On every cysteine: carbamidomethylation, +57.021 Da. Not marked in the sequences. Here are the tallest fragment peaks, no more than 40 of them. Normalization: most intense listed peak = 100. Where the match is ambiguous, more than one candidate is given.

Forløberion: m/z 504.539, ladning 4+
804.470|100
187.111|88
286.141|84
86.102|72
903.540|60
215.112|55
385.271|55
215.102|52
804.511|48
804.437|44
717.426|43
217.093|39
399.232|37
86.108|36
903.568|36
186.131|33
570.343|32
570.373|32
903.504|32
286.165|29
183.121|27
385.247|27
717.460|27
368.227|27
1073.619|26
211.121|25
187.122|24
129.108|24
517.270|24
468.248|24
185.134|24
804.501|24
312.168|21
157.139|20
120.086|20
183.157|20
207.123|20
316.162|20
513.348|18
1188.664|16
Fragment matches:
| m/z | ion |
|---|---|
| 385.247 | y3 |
| 513.348 | y4 |
| 570.373 | y5 |
| 717.426 | y6 |
| 804.470 | y7 |
| 903.540 | y8 |
| 1073.619 | y10 |
| 1188.664 | y11 |
| 215.102 | b2 |
| 286.141 | b3 |
| 399.232 | b4 |
| 368.227 | y3-NH3 |
| 187.111 | a2 |
Match: DVAILSEVDGIVSFGKPIR
Estimated confidence: 99%
Not ruled out: none
Mods: none
Chemical formula: C91H151N23O28
Monoisotopic mass: 2014.1099 Da
Cleavages seen: 11 of 18
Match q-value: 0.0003
Source protein: Bifunctional DNA-directed RNA polymerase subunit beta-beta' (rpoBC, O25806)
Organism: Helicobacter pylori
Precursor neutral mass: 2014.127 Da
Order not shown by the fragments: D1-V2, L5-V8, G10-I11, P17-R19

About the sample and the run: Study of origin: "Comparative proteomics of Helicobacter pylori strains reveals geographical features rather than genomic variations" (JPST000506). Experimental condition: organism: Helicobacter pylori. The peptides come from proteins digested with trypsin.